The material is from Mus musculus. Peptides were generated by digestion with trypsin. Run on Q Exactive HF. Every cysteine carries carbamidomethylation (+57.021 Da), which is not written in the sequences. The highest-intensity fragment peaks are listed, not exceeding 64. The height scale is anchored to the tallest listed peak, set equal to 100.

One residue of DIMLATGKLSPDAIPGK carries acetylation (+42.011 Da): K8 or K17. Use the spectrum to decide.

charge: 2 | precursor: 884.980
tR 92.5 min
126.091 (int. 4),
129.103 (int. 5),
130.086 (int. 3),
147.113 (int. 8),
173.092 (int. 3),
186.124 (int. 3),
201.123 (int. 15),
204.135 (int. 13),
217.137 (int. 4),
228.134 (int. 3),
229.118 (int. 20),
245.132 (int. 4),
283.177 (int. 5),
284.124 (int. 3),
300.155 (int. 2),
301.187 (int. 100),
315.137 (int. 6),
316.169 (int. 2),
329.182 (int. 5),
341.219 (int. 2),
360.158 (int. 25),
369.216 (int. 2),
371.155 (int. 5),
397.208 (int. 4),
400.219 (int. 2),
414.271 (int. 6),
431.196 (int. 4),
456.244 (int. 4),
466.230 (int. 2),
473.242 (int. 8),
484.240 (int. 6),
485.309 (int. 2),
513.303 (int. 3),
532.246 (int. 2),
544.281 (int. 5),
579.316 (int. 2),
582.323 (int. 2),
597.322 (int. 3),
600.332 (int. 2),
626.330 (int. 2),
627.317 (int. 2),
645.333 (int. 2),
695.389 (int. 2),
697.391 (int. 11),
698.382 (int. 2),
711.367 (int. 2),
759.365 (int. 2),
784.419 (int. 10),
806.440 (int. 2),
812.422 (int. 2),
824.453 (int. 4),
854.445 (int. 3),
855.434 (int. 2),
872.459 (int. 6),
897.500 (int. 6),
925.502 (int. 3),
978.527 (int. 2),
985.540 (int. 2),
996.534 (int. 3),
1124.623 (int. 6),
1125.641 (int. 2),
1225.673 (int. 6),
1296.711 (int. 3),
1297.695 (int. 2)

A modification at K8 accounts for y2 at 204.135, y3 at 301.187 and y7 at 697.391, whereas one at K17 does not. The site is K8, and the peptide is written DIMLATGK[Acetyl]LSPDAIPGK.

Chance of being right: 99%
Annotated peaks: 147.11 y1; 204.14 y2; 301.19 y3; 414.27 y4; 485.31 y5; 600.33 y6; 697.39 y7; 784.42 y8; 897.50 y9; 1124.62 y11; 1225.67 y12; 1296.71 y13; 229.12 b2; 360.16 b3; 473.24 b4; 544.28 b5; 645.33 b6; 872.46 b8; 985.54 b9; 129.10 y1-H2O; 130.09 y1-NH3; 186.12 y2-H2O; 283.18 y3-H2O; 582.32 y6-H2O; 627.32 b6-H2O; 854.45 b8-H2O; 855.43 b8-NH3; 201.12 a2; 173.09 int AT; 217.14 int IM-CO; 228.13 int GK[Acetyl]; 245.13 int IM; 284.12 int PDA; 300.16 int DAI; 316.17 int MLA; 329.18 int TGK[Acetyl]; 341.22 int GK[Acetyl]L; 371.16 int SPDA; 397.21 int PDAI; 400.22 int ATGK[Acetyl]; 126.09 imm(K(ac)-NH3)